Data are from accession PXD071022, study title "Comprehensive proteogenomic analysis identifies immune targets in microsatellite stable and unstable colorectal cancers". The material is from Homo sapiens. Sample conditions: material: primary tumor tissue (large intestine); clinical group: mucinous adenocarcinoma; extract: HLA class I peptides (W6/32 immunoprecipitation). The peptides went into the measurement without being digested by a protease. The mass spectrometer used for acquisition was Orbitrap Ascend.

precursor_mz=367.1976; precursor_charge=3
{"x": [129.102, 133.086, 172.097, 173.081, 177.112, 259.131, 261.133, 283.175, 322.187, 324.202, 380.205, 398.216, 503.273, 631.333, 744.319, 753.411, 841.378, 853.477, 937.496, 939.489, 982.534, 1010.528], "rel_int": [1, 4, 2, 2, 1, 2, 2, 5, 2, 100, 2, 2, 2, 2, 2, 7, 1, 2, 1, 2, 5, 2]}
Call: RPGSAQRWAA [90%]
Mods: none
Formula: C47H74N18O13
Theoretical neutral mass: 1098.5683 Da
Matched intensity: 15%
Bonds covered: 6 of 9
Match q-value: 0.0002
Source protein: Transmembrane emp24 domain-containing protein 7 (TMED7, Q9Y3B3)
Location: 3-12
Order taken from the database: R1-S4
Identified fragments: 753.411 = b(7), 982.534 = a(9), 939.489 = b(8), 398.216 = b(4), 631.333 = y(5), 1010.528 = b(9), 380.205 = b(4)-H2O, 503.273 = y(4)